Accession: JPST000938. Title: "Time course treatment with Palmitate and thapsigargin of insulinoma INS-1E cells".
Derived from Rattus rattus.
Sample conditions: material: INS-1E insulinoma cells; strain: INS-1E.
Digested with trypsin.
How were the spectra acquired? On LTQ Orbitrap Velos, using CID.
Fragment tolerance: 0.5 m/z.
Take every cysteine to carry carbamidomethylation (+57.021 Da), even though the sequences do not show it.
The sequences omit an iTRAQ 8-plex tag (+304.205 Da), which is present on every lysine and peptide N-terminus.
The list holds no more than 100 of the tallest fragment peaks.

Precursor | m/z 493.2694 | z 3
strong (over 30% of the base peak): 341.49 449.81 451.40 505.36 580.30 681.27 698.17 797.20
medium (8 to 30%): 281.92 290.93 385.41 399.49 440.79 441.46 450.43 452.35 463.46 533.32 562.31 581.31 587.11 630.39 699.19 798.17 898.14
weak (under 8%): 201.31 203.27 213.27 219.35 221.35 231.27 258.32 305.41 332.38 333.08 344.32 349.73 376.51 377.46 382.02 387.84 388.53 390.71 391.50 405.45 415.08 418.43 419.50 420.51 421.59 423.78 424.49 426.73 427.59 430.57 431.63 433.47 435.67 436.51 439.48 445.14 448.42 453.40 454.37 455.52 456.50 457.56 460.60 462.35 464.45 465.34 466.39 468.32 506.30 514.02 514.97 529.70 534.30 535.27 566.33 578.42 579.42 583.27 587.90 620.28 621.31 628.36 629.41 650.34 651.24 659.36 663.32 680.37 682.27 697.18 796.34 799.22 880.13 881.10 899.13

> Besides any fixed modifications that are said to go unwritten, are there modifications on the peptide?
The answer is no.

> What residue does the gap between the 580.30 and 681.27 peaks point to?
The gap equals 100.97 and corresponds to threonine (T), which has a residue mass of 101.05.

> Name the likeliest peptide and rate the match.
YDDVTEK [high]

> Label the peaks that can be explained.
290.93 (y2^2), 341.49 (y3^2), 399.49 (b4^2), 440.79 (b5-H2O^2), 449.81 (b5^2), 451.40 (y1), 452.35 (y1 M+1), 505.36 (b6-H2O^2 or y6^2), 562.31 (y2-H2O), 580.30 (y2), 581.31 (y2 M+1), 583.27 (b2), 681.27 (y3), 682.27 (y3 M+1), 698.17 (b3), 699.19 (b3 M+1), 797.20 (b4), 798.17 (b4 M+1), 898.14 (b5), 899.13 (b5 M+1)

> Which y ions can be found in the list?
y1, y2 and y3.